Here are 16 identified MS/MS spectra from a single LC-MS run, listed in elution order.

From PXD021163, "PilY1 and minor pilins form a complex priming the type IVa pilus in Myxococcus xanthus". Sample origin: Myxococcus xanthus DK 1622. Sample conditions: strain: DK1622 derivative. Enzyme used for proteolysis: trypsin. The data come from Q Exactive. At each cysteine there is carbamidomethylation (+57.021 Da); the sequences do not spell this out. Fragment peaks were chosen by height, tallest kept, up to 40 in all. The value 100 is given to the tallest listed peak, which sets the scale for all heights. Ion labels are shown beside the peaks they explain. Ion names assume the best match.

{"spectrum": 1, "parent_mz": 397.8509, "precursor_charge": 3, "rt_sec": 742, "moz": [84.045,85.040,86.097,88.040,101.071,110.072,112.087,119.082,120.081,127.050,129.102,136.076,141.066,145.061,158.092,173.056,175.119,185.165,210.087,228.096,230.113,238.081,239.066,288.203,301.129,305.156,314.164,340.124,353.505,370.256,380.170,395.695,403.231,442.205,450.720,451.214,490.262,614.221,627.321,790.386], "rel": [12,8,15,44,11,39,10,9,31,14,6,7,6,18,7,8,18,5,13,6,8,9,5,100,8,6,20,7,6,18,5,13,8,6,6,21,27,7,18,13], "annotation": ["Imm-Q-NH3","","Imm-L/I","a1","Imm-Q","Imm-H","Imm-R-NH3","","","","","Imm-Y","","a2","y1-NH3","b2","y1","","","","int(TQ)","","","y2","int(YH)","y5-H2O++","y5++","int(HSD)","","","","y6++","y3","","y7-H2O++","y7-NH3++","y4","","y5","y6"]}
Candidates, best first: {"DGTQYHSDLR": 0.99}
PTMs: none; Share of listed intensity explained: 74%; Taxon: Myxococcus xanthus

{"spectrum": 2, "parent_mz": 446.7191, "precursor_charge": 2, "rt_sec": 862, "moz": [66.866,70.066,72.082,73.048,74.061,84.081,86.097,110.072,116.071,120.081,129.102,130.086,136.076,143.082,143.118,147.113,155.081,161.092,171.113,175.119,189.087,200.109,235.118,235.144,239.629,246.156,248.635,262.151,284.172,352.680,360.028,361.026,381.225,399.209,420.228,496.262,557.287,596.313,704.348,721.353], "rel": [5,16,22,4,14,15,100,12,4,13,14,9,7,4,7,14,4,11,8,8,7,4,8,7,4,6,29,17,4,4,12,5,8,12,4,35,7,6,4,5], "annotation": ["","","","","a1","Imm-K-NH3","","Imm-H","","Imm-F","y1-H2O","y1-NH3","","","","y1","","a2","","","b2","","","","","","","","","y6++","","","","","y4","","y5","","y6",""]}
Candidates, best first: {"TSFHMAAK": 0.99}
PTMs: none; Share of listed intensity explained: 26%; Taxon: Myxococcus xanthus

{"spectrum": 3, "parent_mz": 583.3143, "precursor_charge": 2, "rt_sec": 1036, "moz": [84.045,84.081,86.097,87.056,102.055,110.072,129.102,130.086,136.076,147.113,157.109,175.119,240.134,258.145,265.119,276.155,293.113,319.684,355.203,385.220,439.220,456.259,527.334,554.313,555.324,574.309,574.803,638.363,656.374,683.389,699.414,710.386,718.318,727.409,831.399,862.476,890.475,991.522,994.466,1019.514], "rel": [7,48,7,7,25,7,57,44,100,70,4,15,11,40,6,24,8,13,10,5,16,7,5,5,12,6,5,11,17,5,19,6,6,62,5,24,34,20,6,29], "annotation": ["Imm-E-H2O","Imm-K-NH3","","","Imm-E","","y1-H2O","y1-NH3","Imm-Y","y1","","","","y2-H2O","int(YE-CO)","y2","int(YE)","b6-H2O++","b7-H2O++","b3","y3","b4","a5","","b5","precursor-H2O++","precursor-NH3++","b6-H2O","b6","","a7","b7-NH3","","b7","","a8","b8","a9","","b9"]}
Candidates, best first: {"RVEAVTAYEK": 0.99}
PTMs: none; Share of listed intensity explained: 90%; Taxon: Myxococcus xanthus

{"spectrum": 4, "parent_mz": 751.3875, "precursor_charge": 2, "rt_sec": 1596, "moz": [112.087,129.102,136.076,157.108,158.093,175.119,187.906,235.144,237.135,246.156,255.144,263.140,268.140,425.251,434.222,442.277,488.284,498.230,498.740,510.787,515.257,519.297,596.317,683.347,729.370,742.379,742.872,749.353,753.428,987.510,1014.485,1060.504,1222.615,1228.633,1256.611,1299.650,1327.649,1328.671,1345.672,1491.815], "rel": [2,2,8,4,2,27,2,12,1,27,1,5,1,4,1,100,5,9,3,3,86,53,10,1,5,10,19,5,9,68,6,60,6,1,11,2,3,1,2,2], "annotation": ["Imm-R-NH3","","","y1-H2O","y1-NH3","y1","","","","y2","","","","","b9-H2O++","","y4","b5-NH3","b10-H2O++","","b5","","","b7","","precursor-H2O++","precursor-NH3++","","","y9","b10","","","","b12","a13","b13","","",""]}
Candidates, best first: {"RGSVDPATTELEAR": 0.90}
PTMs: none; Share of listed intensity explained: 50%; Taxon: Myxococcus xanthus
Likely co-fragmented peptide: YVSDQRPVDGPLR, 2+, precursor 751.39. Ions: b2 263.14, y4 442.28, b6 749.35, y7 753.43, b9 1060.50

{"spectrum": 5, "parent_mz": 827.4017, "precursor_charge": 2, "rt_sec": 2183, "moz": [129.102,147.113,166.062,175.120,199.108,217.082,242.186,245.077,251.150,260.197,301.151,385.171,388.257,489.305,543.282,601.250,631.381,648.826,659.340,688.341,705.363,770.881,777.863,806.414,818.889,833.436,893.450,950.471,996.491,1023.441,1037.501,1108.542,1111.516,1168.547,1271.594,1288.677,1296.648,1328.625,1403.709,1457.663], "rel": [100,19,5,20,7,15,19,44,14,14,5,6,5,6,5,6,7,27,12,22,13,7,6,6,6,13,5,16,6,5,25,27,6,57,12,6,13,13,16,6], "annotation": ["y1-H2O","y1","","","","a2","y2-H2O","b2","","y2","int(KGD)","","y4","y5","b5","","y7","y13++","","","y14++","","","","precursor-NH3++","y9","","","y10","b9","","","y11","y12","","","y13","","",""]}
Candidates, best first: {"DELKGDYSDAATGALK": 0.99}
PTMs: none; Share of listed intensity explained: 62%; Taxon: Myxococcus xanthus

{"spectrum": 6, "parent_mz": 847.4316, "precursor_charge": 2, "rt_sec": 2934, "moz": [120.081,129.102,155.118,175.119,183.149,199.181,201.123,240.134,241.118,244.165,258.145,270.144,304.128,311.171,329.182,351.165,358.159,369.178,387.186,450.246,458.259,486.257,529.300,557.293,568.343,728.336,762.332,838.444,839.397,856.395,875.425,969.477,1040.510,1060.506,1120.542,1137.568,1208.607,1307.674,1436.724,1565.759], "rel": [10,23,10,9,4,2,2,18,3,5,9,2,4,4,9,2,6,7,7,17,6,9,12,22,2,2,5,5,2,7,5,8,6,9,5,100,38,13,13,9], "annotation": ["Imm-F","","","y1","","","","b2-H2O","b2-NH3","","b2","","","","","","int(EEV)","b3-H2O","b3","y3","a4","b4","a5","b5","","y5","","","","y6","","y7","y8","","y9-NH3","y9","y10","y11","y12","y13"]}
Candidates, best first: {"KEEVAPALQYDQFR": 0.99}
PTMs: none; Share of listed intensity explained: 77%; Taxon: Myxococcus xanthus

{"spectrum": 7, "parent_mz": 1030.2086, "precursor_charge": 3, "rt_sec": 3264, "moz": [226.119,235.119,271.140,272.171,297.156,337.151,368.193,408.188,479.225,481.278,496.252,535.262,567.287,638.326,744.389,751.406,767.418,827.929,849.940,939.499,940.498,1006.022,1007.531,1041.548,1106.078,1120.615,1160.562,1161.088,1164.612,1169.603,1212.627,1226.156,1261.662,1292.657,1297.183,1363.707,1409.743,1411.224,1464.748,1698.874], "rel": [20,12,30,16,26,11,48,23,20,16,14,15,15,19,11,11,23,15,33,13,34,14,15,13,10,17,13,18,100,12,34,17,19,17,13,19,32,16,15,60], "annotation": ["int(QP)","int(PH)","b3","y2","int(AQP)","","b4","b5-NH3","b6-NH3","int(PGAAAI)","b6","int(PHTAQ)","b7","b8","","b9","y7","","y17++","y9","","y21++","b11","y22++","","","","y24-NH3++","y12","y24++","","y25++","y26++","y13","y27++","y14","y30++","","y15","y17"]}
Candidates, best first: {"AAQPGAAAIQQAGAALPHTAQPGATAPQQAAPR": 0.99}
PTMs: none; Share of listed intensity explained: 81%; Taxon: Myxococcus xanthus

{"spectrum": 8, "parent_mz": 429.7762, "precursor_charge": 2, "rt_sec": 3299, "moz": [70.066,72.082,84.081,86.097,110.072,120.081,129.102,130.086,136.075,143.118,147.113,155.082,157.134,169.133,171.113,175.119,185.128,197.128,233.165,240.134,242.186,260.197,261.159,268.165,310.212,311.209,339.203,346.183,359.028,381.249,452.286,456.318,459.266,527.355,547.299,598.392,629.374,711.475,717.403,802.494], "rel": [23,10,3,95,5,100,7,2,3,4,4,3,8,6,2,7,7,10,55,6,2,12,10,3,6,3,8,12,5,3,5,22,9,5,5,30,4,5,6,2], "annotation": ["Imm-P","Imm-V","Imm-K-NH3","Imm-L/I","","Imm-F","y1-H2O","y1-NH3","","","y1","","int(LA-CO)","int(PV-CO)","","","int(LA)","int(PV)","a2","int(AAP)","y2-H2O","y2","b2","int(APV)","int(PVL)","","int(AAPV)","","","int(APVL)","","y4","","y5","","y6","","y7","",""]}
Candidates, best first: {"FLAAPVLK": 0.99}
PTMs: none; Share of listed intensity explained: 85%; Taxon: Myxococcus xanthus

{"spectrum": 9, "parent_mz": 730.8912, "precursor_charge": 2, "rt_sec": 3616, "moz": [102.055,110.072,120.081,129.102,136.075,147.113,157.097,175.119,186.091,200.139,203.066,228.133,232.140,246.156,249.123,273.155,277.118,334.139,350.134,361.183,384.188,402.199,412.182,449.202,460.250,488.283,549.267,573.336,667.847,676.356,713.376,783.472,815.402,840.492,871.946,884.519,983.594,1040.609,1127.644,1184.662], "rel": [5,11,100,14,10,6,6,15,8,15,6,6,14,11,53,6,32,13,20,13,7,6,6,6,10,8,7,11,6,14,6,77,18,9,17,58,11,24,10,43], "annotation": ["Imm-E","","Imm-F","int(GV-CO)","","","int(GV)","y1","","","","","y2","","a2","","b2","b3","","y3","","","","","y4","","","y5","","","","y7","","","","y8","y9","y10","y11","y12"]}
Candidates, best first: {"FEGSGVTPILVEGR": 0.99}
PTMs: none; Share of listed intensity explained: 71%; Taxon: Myxococcus xanthus

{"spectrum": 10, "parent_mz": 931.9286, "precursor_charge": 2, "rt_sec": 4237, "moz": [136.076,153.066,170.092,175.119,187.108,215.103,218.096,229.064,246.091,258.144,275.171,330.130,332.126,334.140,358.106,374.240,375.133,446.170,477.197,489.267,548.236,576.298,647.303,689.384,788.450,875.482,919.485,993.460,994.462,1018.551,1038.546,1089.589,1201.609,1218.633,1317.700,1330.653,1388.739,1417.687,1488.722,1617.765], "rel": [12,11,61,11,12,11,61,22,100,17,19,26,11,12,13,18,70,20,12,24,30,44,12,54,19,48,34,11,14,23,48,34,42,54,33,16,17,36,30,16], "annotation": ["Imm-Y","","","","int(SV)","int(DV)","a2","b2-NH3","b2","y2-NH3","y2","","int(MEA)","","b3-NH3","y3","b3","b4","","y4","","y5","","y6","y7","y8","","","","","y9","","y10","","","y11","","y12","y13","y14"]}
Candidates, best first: {"NMEASEYYSVLSDVQK": 0.99}
PTMs: none; Share of listed intensity explained: 66%; Taxon: Myxococcus xanthus

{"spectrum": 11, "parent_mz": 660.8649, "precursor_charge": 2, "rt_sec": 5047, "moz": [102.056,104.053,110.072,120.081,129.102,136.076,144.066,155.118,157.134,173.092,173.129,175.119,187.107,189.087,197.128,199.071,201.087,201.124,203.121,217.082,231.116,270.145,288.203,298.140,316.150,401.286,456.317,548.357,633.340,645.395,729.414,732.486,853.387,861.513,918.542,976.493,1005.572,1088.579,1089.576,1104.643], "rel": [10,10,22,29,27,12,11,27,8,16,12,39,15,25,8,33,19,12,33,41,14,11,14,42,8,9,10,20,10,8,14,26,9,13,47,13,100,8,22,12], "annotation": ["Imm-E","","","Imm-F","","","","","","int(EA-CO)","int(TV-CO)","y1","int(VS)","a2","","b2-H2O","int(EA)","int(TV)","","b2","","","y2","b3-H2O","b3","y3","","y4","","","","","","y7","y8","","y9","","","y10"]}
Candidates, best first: {"DTVSGEALFILR": 0.99}
PTMs: none; Share of listed intensity explained: 63%; Taxon: Myxococcus xanthus

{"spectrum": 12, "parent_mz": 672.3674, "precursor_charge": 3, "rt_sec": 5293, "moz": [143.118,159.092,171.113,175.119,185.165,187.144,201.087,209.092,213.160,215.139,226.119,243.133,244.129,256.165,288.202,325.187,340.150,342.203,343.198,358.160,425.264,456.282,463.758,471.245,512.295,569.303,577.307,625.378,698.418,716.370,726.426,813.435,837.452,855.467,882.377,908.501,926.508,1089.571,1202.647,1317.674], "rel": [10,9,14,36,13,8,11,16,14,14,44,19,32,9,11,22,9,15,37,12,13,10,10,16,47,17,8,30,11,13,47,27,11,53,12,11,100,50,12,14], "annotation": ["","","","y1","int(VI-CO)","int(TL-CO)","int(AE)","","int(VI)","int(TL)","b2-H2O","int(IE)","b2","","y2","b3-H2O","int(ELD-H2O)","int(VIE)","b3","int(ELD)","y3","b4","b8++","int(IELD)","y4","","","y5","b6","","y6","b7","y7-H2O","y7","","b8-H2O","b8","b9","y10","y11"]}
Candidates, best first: {"DKVIELDLYAETLSHLR": 0.99}
PTMs: none; Share of listed intensity explained: 88%; Taxon: Myxococcus xanthus

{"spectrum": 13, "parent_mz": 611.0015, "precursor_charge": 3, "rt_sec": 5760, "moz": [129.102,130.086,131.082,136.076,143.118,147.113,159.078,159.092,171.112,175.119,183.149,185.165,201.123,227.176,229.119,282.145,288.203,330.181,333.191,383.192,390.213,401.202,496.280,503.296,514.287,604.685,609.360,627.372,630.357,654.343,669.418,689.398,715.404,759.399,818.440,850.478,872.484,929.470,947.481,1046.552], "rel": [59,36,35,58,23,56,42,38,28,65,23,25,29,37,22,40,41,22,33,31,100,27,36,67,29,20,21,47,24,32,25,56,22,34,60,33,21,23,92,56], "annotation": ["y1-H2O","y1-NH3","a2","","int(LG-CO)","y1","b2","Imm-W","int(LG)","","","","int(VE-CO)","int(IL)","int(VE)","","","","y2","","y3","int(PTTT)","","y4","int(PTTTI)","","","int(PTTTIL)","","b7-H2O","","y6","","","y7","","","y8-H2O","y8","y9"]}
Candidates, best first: {"ASPTTTILVEESVLGWK": 0.99}
PTMs: none; Share of listed intensity explained: 66%; Taxon: Myxococcus xanthus

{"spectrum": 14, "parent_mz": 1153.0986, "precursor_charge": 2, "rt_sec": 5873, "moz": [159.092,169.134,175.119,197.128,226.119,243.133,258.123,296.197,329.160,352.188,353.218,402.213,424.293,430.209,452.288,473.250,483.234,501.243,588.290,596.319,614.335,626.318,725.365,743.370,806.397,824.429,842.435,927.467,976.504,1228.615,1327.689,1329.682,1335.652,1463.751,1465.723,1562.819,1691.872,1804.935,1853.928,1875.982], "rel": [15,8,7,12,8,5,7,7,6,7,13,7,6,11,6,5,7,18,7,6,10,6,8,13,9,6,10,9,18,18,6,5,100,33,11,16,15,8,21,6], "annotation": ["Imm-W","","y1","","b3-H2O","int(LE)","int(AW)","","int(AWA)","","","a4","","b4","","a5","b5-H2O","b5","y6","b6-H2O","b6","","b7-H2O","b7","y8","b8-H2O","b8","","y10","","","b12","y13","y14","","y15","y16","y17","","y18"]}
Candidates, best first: {"ATAWALEVKPFDAVAFGPMGAR": 0.90}
PTMs: none; Share of listed intensity explained: 74%; Taxon: Myxococcus xanthus

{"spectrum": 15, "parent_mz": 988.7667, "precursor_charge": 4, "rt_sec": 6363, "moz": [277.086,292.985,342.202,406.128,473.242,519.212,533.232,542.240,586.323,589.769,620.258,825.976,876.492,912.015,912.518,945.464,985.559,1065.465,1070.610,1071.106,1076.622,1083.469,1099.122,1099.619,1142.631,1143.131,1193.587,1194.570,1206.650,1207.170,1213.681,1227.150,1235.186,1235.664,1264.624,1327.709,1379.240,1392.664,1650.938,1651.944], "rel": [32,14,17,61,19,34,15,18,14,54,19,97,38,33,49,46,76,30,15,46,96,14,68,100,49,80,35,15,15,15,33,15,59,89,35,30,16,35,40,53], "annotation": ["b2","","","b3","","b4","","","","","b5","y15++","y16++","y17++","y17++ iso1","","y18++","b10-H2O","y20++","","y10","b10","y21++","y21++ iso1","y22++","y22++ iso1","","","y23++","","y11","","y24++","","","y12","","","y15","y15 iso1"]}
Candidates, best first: {"M(+15.99)EELTGGTFTISSLGQSGGLFATPIINHPEVGILGVHR": 0.90}
PTMs: oxidation on M1; Share of listed intensity explained: 69%; Taxon: Myxococcus xanthus

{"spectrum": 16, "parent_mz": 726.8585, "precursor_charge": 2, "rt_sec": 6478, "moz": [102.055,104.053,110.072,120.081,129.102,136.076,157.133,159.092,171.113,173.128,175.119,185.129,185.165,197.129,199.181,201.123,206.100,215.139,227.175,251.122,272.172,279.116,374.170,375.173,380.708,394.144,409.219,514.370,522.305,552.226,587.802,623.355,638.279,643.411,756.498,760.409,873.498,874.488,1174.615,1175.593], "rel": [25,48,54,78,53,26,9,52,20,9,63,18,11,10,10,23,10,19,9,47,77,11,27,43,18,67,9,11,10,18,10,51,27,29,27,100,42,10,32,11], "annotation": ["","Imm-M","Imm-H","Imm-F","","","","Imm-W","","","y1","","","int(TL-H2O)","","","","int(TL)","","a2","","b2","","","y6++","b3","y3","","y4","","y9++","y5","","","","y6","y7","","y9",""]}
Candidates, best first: {"MFDWLHTLFSR": 0.99}
PTMs: none; Share of listed intensity explained: 59%; Taxon: Myxococcus xanthus